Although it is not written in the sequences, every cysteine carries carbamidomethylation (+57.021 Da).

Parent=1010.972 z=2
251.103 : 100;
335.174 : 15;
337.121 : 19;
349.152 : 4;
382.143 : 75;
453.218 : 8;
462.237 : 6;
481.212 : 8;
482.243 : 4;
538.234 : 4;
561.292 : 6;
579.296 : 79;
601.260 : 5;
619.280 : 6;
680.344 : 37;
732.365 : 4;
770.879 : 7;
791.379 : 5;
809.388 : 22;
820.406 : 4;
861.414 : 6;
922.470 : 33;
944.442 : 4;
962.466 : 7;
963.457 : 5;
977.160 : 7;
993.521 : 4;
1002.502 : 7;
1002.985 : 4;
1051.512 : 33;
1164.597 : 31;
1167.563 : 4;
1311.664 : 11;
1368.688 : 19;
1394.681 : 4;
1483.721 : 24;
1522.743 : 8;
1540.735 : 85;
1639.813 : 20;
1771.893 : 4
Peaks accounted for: 251.10: b(2); 335.17: y(3); 382.14: b(3); 453.22: a(4); 481.21: b(4); 482.24: y(4); 538.23: b(5); 579.30: y(5); 680.34: y(6); 770.88: y(14)^2; 791.38: y(7)-18; 809.39: y(7); 820.41: y(15)^2; 922.47: y(8); 1051.51: y(9); 1164.60: y(10); 1311.66: y(11); 1368.69: y(12); 1483.72: y(13); 1540.74: y(14); 1639.81: y(15)
Assignment: SYMVGN(+0.98)GFLELETPFMGK 99%
Molecular formula: C92H137N19O28S2
Order taken from the database: S1-Y2, M16-K18

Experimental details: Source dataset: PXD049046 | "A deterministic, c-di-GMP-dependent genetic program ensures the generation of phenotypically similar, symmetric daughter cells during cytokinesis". Sampled organism(s): Myxococcus xanthus. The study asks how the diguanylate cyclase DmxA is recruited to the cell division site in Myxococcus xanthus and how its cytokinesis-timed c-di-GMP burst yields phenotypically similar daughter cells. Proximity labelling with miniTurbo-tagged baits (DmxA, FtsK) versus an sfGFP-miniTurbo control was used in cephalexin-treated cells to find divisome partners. Experimental condition: material: cells; treatment: biotin 100 µM and cephalexin 35 µg/ml; time: 4 h; medium: 1% CTT liquid medium; extract: streptavidin enrichment of biotinylated proteins, on-bead tryptic digest. The digest was prepared with trypsin. Data were collected with HCD fragmentation on Orbitrap Exploris 480.